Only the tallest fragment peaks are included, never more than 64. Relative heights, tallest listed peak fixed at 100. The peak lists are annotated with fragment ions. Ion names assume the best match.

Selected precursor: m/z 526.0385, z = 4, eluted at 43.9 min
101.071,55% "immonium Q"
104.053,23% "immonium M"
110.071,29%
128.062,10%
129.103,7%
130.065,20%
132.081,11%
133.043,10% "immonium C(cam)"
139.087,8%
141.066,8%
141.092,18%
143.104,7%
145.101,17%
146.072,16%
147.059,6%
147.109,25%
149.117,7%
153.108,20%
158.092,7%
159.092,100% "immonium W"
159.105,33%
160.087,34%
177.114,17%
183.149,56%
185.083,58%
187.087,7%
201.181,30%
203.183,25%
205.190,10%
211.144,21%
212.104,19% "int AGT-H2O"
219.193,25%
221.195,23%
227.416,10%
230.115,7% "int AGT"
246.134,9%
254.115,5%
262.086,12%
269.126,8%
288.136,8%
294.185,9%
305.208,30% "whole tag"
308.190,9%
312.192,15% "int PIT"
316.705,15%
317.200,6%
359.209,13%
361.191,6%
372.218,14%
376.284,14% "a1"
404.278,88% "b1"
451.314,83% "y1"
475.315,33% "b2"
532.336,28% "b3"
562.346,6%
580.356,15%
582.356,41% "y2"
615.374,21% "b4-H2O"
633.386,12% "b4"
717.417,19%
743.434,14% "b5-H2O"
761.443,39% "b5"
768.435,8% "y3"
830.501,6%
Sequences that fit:
- [iTRAQ8plex]-VAGTQPITC[Carbamidomethyl]TWMK[iTRAQ8plex] (confident)
Molecular formula: C79[13C]14H153N23[15N]2O25S2
Share of listed intensity explained: 47%
Bonds covered: 8 of 12
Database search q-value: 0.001
Protein match: Myosin light chain kinase, smooth muscle (MYLK, A0A452ET89)
Species: Capra hircus
Precursor neutral mass: 2100.125 Da

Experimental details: Organism: Capra hircus. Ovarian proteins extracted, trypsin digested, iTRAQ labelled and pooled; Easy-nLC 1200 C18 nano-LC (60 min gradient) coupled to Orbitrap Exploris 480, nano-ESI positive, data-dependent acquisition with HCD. Conditions of this sample: strain: Anhui white goat; material: ovary; itraq mix: prepubertal and pubertal ovaries. Peptides were produced with trypsin as the protease.